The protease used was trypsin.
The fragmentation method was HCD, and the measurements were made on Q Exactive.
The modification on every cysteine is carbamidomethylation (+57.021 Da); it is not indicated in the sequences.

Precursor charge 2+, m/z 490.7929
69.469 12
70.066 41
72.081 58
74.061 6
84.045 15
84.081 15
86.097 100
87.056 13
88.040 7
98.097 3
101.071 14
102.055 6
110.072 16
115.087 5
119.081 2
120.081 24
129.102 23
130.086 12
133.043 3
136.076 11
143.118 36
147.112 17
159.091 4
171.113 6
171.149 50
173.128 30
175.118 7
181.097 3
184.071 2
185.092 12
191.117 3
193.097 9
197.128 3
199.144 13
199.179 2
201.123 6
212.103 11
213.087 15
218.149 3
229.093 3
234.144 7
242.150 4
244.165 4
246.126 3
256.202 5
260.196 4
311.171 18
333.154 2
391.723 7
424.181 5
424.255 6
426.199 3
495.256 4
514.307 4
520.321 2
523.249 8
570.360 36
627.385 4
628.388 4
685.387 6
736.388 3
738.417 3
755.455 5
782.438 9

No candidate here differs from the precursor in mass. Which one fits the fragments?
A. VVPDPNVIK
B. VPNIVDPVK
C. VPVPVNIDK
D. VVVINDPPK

A, sequence VVPDPNVIK. Ion matches (b and y): 7 for A, 4 for B, 3 for C and 5 for D.

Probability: 99%
Fragment assignments: P immonium 70.066, V immonium 72.081, K-17 immonium 84.081, L/I immonium 86.097, N immonium 87.056, D immonium 88.040, y1-18 129.102, y1-17 130.086, y1 147.112, a2 171.149, int. PD-28 185.092, int. VP 197.128, b2 199.144, int. PN 212.103, int. PD 213.087, y2 260.196, int. PNV 311.171, y7^2 391.723, int. PDPN 424.181, int. PNVI 424.255, int. DPNV 426.199, int. PDPNV 523.249, y5 570.360, y6 685.387, y7 782.438